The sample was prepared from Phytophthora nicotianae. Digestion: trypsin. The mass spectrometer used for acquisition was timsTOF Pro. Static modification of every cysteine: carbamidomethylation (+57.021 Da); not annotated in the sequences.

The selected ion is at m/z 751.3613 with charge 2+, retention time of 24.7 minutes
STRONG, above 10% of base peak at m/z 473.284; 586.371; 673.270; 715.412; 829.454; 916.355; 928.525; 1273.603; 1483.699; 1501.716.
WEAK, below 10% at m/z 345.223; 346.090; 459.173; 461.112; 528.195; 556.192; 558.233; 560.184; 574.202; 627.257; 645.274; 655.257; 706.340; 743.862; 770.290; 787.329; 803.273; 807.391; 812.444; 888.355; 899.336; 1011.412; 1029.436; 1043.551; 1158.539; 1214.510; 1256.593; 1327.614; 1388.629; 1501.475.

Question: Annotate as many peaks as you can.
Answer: parent (1501.72) | y(7) (829.45) | y(5) (586.37) | y(11) (1273.60) | y(6) (715.41) | y(8) (928.53) | y(4) (473.28) | b(6) (673.27) | b(8) (916.36) | b(5) (574.20) | y(9) (1043.55) | y(3) (345.22) | b(9) (1029.44) | b(8)-17 (899.34) | b(4) (459.17) | a(6) (645.27) | b(5)-18 (556.19) | y(12) (1388.63) | b(7)-17 (770.29) | internal DDD (346.09) | b(6)-18 (655.26) | b(11) (1214.51) | a(8) (888.36) | b(12) (1327.61)

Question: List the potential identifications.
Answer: LDDDDVNEIQGIR
Confidence: 99%

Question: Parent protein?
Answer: Twitchin (AM587_10015214, A0A0W8D3X8), residues 2800 to 2812; number of other genes with the same peptide: 4.

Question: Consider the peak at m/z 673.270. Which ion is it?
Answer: The ion observed at m/z 673.270 is b(6). It represents the first 6 residues (LDDDDV), charge 1+.

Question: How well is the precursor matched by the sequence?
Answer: The computed m/z is 751.3601; the error is therefore +1.6 ppm.

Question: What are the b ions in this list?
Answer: b4, b5, b6, b8, b9, b11 and b12.